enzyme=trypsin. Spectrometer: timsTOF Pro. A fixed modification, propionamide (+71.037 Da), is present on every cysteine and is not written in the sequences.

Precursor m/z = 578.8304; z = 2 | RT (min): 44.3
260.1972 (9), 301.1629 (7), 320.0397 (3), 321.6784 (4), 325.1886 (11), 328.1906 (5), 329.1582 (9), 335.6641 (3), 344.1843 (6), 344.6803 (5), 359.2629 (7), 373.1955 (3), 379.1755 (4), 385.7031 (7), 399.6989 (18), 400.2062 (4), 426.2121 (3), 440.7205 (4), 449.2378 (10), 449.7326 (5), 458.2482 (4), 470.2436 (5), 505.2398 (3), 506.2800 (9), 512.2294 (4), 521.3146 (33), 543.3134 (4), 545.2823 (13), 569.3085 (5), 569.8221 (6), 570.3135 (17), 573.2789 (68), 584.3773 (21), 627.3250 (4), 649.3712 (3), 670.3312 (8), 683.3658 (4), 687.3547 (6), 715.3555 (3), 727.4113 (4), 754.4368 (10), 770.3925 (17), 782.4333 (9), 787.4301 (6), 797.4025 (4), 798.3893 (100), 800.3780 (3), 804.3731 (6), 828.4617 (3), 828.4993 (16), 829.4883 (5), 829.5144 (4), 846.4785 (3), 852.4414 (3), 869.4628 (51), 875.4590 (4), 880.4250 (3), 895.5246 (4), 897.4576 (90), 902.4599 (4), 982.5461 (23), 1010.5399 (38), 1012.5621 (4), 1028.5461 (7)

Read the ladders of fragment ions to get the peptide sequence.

The precursor is at m/z 578.8304, its charge is 2+, and its neutral mass is 1155.646 Da.

y ions read from the C-terminal end; the starting point is water plus a proton (19.018):
y2 260.1972: +241.1794 = perhaps K + L/I (order unknown)
y3 359.2629: +99.0657 = V
y5 584.3773: +225.1144 = perhaps P + Q (order unknown)
y7 828.4993: +244.1220 = perhaps F + P, or L/I + M (order unknown)
The last y ion falls 328.15 short of MH+, which corresponds to a gap, not read here

The b-ion series, read from the N-terminus, with a start of 1.007 (one proton):
b? 329.1582: +328.1509 = a gap, not read here
b? 426.2121: +97.0539 = P
b? 573.2789: +147.0668 = F
b? 670.3312: +97.0523 = P
b? 798.3893: +128.0581 = Q
b? 897.4576: +99.0683 = V
b? 1010.5399: +113.0823 = L/I
Going from the last b ion to the whole peptide (MH+ minus water): 128.10 = K

These singly charged ions give only part of the sequence: [gap 328.1509]PFPQVLK. Leu and Ile weigh the same, so both are written L.

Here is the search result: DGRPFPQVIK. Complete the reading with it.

328.1509 = DGR (calculated 328.150)
Whole peptide: calculated 1155.640 Da, measured 1155.646.

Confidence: very high, 99%
Peaks accounted for:
260.20 → y2
301.16 → a3
325.19 → int. PQV
329.16 → b3
359.26 → y3
399.70 → b7 2+
426.21 → b4
440.72 → b8-NH3 2+
449.24 → b8 2+
458.25 → int. GRPF
470.24 → int. PFPQ
521.31 → y9 2+
545.28 → a5
569.31 → int. PFPQV
569.82 → prec-H2O 2+
570.31 → prec-NH3 2+
573.28 → b5
584.38 → y5
670.33 → b6
770.39 → a7
798.39 → b7
828.50 → y7
869.46 → a8
880.43 → b8-NH3
897.46 → b8
982.55 → a9
1010.54 → b9